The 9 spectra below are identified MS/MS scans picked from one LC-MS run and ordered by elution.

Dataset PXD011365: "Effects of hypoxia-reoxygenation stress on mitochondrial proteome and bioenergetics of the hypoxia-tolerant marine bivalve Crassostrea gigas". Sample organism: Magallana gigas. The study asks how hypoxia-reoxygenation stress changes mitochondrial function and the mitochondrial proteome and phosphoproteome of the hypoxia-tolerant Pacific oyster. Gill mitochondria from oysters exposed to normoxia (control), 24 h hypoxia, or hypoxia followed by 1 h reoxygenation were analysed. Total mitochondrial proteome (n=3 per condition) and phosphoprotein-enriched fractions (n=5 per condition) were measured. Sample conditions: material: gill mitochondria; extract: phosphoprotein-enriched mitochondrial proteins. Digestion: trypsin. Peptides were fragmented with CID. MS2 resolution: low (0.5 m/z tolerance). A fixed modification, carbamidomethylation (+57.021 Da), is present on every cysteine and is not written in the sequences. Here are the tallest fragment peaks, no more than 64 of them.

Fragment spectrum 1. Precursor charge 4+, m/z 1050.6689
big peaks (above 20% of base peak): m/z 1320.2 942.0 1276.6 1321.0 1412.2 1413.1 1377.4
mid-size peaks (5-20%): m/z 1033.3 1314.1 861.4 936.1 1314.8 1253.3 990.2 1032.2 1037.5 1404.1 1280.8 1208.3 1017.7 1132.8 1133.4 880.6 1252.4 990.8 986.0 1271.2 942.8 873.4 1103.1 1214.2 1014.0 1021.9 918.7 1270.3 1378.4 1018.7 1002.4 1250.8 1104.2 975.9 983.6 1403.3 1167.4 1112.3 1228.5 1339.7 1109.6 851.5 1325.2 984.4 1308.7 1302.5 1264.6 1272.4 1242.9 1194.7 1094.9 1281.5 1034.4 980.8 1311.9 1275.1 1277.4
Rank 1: NQMADEDSKENDPSSSNQQEEDHGSTEHAEGNPEDVDK, good, 90%
Fragment assignments:
873.4	y8+
880.6	y24+++
942.0	y26+++
1002.4	y9+
1276.6	y23++
1280.8	b35+++
1308.7	b23++
1320.2	y24++ or y36+++
1339.7	y12+
1377.4	b12+
1378.4	b12+ M+1
1412.2	y26++

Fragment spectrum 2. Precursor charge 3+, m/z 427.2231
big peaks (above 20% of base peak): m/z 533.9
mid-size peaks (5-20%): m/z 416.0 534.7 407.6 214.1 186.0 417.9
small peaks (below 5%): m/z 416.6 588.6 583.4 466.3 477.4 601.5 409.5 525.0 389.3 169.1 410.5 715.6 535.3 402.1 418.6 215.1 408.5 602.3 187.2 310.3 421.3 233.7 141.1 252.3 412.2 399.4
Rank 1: NVIKDDEGVYK, firm, 99%
Fragment assignments:
186.0	a2+
214.1	b2+
407.6	b7++
409.5	y3+
466.3	y4+
525.0	y9-H2O++
533.9	y9++
583.4	y10++

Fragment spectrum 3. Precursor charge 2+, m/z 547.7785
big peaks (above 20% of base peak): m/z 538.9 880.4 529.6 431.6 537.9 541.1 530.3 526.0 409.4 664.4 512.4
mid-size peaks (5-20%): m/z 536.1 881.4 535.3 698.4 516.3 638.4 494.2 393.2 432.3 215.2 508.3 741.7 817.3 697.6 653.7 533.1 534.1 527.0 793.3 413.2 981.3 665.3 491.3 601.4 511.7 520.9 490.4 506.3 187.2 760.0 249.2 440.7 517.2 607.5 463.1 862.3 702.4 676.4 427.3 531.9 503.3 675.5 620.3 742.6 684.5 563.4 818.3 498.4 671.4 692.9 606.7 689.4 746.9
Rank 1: ITSEIGTSMR, firm, 99%
Fragment assignments:
187.2	a2+
215.2	b2+
393.2	y3+
413.2	b4-H2O+
440.7	y8++
491.3	y9++
494.2	y4+
516.3	a5+
538.9	precursor-H2O++
601.4	b6+
664.4	y6+
665.3	y6+ M+1
684.5	b7-H2O+
702.4	b7+
793.3	y7+
862.3	y8-H2O+
880.4	y8+
881.4	y8+ M+1
981.3	y9+

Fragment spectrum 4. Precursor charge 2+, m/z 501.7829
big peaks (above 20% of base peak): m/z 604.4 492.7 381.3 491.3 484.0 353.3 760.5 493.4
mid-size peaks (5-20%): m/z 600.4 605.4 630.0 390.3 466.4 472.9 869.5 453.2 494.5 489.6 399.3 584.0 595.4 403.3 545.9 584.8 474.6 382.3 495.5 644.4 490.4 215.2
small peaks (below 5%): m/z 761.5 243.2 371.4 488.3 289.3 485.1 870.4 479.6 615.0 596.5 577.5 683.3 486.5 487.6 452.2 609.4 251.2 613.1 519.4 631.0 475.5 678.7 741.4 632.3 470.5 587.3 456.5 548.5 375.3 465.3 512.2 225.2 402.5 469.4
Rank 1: EIGVLTTNR, firm, 99%
Fragment assignments:
215.2	a2+
225.2	b2-H2O+
243.2	b2+
289.3	y2+
390.3	y3+
399.3	b4+
491.3	y4+
492.7	precursor-H2O++
595.4	b6-H2O+
596.5	b6-H2O+ M+1
604.4	y5+
605.4	y5+ M+1
760.5	y7+
761.5	y7+ M+1

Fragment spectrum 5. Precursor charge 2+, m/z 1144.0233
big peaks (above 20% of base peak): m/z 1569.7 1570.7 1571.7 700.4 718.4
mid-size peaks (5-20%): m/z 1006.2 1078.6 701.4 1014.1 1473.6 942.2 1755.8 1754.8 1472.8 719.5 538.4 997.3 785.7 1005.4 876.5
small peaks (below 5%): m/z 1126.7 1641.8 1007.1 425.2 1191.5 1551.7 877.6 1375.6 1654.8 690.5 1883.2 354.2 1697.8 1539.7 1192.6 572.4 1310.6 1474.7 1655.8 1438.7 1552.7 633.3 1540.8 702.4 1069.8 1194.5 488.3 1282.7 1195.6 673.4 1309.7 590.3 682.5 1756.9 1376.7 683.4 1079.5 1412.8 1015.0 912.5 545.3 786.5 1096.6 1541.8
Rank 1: LYQGAGGAPPPSGEEGADEKDEL, firm, 99%
Fragment assignments:
572.4	b6-H2O+
590.3	b6+
633.3	y5+
690.5	a8+
700.4	b8-H2O+
718.4	b8+
719.5	b8+ M+1
876.5	y8+
912.5	b10+
942.2	y20++
1005.4	y9+
1006.2	y21++
1014.1	b21++
1096.6	b12+
1191.5	y11+
1192.6	y11+ M+1
1282.7	b14+
1375.6	y13+
1376.7	y13+ M+1
1472.8	y14+
1473.6	y14+ M+1
1539.7	b17+
1540.8	b17+ M+1
1551.7	y15-H2O+
1569.7	y15+
1570.7	y15+ M+1
1654.8	b18+
1655.8	b18+ M+1
1697.8	y17+
1754.8	y18+
1755.8	y18+ M+1

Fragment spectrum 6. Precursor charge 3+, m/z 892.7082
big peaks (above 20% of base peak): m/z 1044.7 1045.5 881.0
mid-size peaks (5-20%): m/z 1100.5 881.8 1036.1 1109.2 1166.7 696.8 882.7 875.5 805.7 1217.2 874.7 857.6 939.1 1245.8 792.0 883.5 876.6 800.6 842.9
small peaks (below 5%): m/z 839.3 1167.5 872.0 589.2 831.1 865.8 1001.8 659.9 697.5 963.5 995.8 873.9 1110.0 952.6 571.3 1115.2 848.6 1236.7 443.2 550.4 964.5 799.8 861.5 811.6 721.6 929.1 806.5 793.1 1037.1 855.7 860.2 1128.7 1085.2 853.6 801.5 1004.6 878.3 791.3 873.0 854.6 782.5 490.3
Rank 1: WGTDEPNNYQQNEHCAEIWER, firm, 99%
Fragment assignments:
490.3	y3+
571.3	b5-H2O+
589.2	b5+
696.8	y16+++
805.7	y19-H2O+++
939.1	y14++
963.5	y7+
1044.7	y16++
1100.5	y8+
1109.2	y17++
1166.7	y18++

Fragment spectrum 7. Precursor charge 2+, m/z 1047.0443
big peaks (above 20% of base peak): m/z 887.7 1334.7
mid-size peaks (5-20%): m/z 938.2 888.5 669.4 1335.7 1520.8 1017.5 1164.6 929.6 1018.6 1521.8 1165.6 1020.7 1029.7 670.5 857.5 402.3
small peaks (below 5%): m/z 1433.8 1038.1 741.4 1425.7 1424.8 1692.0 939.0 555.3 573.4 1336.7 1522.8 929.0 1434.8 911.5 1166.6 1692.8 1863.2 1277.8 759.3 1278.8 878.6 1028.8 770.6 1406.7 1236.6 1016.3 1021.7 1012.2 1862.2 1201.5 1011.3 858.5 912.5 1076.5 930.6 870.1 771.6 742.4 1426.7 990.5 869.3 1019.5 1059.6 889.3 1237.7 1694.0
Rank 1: FATPGVSVGLFCSTPAVAVGR, firm, 99%
Fragment assignments:
402.3	y4+
555.3	b6-H2O+
573.4	b6+
669.4	y7+
670.5	y7+ M+1
741.4	b8-H2O+
759.3	b8+
770.6	y8+
857.5	y9+
858.5	y9+ M+1
887.7	y18++
911.5	b10-H2O+
912.5	b10-H2O+ M+1
929.6	b10+
930.6	b10+ M+1
938.2	y19++
1017.5	y10+
1018.6	y10+ M+1
1038.1	precursor-H2O++
1076.5	b11+
1164.6	y11+
1165.6	y11+ M+1
1236.6	b12+
1237.7	b12+ M+1
1277.8	y12+
1278.8	y12+ M+1
1334.7	y13+
1335.7	y13+ M+1
1406.7	b14-H2O+
1424.8	b14+
1425.7	b14+ M+1
1433.8	y14+
1434.8	y14+ M+1
1520.8	y15+
1521.8	b15+
1522.8	b15+ M+1
1692.0	b17+
1692.8	b17+ M+1

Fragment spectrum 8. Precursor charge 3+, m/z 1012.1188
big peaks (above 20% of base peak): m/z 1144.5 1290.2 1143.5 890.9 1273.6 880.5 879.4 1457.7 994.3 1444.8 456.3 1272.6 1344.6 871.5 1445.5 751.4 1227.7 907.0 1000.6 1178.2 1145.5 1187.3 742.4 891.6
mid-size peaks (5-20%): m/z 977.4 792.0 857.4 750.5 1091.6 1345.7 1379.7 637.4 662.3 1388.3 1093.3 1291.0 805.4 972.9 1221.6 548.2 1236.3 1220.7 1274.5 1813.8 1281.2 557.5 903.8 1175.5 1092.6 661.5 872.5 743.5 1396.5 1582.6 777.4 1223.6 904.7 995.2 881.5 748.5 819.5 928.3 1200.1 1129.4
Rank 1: AYNDVVDDNSSTDWMVMGYEGQTPVLK, firm, 99%
Fragment assignments:
456.3	y4+
557.5	y5+
661.5	y12++
662.3	b6+
742.4	y7+
743.5	y7+ M+1
777.4	b7+
792.0	b14++
857.4	b15++
871.5	y8+
872.5	y8+ M+1
907.0	b16++
928.3	y16++
1091.6	y10+
1092.6	y10+ M+1
1093.3	b10+
1129.4	y20++
1175.5	b21++
1178.2	y21-H2O++
1187.3	y21++
1227.7	y22-H2O++
1236.3	y22++
1281.2	b23-H2O++ or b12+
1290.2	b23++
1388.3	b25++
1396.5	b13+
1444.8	b26++
1582.6	b14+

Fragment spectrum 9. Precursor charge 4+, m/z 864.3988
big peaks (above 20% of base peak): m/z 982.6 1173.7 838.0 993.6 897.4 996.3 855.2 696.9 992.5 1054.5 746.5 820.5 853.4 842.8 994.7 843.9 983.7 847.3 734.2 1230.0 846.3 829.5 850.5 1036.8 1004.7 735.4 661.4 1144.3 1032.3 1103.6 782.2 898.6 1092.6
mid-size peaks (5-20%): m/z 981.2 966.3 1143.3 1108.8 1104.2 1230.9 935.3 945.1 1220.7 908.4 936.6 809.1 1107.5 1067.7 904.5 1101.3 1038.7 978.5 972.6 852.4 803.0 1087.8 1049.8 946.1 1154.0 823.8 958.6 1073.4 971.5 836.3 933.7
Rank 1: TSFDYSGSEYAIAVPEREEVDIVDMEDIFK, good, 90%
Fragment assignments:
782.2	y6+
897.4	y7+
898.6	y7+ M+1
982.6	y16++
996.3	y8+
1032.3	y17++
1067.7	y18++
1173.7	b21++
1230.0	b22++